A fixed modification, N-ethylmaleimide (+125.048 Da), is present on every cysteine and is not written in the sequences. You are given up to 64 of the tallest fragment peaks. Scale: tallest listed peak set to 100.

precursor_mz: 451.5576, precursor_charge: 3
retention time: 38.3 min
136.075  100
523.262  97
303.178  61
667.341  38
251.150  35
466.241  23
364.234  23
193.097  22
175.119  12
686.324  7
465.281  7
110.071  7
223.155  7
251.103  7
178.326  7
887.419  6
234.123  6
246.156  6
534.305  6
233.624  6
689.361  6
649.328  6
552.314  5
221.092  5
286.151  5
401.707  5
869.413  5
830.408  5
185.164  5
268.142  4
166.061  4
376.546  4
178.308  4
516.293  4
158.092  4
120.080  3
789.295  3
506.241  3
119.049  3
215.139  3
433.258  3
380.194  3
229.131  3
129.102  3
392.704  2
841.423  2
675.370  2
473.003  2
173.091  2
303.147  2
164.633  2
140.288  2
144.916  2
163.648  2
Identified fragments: imm(H) = 110.071; imm(Y) = 136.075; y1-17 = 158.092; y1 = 175.119; internal-YG-28 = 193.097; internal-IT = 215.139; internal-YG = 221.092; a2 = 223.155; y2-17 = 229.131; y4^2 = 233.624; y2 = 246.156; b2 = 251.150; y3-17 = 286.151; y3 = 303.178; b3 = 364.234; b4 = 465.281; y4 = 466.241; y5-17 = 506.241; y5 = 523.262; b5-18 = 534.305; b5 = 552.314; b6-18 = 649.328; b6 = 667.341; y6 = 686.324; b7 = 830.408; b8-18 = 869.413; b8 = 887.419
Ranking:
1. LHITSDYGYGAR | near certain, 99%
Modifications: none
Chemical formula: C60H89N17O19
Monoisotopic mass: 1351.6521 Da
Precursor mass error: -0.8 ppm
Backbone bonds with an ion: 10 of 11
Neutral mass: 1351.651 Da

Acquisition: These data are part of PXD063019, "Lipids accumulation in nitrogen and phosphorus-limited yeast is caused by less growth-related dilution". Organisms in this study: Yarrowia lipolytica and Rhodotorula toruloides. Conditions of this sample: strain: IFO0880; material: cells; method: label-free data-dependent acquisition, Orbitrap Fusion Lumos. Cleavage enzyme: trypsin. Fragmented using HCD.